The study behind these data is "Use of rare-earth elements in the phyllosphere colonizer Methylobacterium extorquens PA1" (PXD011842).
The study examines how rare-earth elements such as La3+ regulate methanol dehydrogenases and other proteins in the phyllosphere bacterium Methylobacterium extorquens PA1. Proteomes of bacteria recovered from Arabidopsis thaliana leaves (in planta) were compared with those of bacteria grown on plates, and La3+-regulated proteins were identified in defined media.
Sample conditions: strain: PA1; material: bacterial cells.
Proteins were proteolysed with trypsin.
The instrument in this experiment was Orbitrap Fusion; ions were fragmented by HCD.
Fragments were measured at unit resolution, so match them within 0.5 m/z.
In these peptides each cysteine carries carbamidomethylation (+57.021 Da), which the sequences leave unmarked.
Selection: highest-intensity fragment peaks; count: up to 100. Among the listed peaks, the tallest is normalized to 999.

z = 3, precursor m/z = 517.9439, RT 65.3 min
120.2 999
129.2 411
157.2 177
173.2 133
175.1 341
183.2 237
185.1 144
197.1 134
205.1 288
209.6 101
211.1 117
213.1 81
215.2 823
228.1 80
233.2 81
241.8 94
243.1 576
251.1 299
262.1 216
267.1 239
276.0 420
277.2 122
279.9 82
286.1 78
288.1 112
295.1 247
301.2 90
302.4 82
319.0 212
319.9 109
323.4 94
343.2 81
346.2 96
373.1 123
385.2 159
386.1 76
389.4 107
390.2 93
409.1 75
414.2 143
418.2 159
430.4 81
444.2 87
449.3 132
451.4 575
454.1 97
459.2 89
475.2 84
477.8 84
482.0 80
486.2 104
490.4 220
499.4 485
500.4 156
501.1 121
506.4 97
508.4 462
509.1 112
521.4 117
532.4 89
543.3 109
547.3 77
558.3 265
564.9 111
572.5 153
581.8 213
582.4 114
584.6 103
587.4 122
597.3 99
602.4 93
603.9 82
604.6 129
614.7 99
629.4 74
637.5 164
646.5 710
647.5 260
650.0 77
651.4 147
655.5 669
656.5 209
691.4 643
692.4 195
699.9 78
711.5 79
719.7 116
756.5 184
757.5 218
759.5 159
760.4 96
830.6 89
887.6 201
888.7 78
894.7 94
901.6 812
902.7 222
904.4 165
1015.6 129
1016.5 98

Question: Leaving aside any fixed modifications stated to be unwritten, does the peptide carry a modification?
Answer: No, there is none to report.

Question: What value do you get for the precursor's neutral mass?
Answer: M = (m/z − 1.00728) × 3 = 1550.810 Da.

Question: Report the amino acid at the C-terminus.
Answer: R (arginine).

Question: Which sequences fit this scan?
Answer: LEFFNPISSVKDR, almost certain

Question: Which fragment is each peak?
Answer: 120.2 is Imm-F, 175.1 is y1, 215.2 is a2, 243.1 is b2, 346.2 is y6++, 418.2 is y3, 451.4 is y8++, 508.4 is y9++, 581.8 is y10++, 651.4 is b5, 655.5 is y11++, 691.4 is y6, 692.4 is y6 isotope, 901.6 is y8, 902.7 is y8 isotope, 1015.6 is y9, 1016.5 is y9 isotope

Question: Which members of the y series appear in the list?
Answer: y1, y3, y6, y8, y9, y10 and y11.

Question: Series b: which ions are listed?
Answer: b2 and b5.

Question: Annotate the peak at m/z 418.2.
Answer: Assignment for m/z 418.2: y3, i.e. the last 3 residues (KDR), charge 1+.

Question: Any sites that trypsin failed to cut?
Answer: 1, C-terminal to K11.